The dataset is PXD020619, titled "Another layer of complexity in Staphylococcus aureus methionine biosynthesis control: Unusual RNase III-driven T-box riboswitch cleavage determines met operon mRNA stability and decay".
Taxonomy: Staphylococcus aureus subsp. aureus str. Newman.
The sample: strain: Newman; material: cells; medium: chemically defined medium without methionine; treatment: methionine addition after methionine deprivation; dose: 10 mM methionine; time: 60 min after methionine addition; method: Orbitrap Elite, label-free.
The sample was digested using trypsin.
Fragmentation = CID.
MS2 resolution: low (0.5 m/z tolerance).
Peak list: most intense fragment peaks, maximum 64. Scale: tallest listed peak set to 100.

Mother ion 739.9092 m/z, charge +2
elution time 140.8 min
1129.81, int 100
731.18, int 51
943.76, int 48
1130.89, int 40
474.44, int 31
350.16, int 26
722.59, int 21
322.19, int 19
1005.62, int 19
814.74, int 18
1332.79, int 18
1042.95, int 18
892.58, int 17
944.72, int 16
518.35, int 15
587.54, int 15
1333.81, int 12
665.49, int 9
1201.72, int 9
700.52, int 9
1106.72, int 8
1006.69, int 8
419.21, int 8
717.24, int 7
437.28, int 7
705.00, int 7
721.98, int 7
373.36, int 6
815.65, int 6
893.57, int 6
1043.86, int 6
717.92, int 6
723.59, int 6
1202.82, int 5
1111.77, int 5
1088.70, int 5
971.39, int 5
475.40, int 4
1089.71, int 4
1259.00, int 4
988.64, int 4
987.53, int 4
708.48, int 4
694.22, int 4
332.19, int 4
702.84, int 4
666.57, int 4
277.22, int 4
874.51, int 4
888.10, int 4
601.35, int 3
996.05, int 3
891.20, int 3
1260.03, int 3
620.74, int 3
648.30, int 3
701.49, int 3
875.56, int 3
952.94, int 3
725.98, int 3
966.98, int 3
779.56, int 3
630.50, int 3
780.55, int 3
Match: [Carbamidomethyl]-YESVENLLTLIK - leaning or YE[Carbamidomethyl]SVENLLTLIK - doubtful
Matched peaks, taking the likeliest candidate: a2+ 322.19, b2-H2O+ 332.19, b2+ 350.16, y3+ 373.36, b3-H2O+ 419.21, b3+ 437.28, y4+ 474.44, y4+ iso1 475.40, b4-H2O+ 518.35, y5+ 587.54, b5+ 665.49, b5+ iso1 666.57, y6+ 700.52, y6+ iso1 701.49, p-H2O++ 731.18, b6+ 779.56, y7+ 814.74, y7+ iso1 815.65, b7-H2O+ 874.51, b7+ 892.58, b7+ iso1 893.57, y8+ 943.76, y8+ iso1 944.72, b8-H2O+ 987.53, b8-NH3+ 988.64, b8+ 1005.62, b8+ iso1 1006.69, y9+ 1042.95, y9+ iso1 1043.86, b9-H2O+ 1088.70, b9+ 1106.72, y10-H2O+ 1111.77, y10+ 1129.81, y10+ iso1 1130.89, b10-H2O+ 1201.72, y11+ 1259.00, y11+ iso1 1260.03, b11+ 1332.79, b11+ iso1 1333.81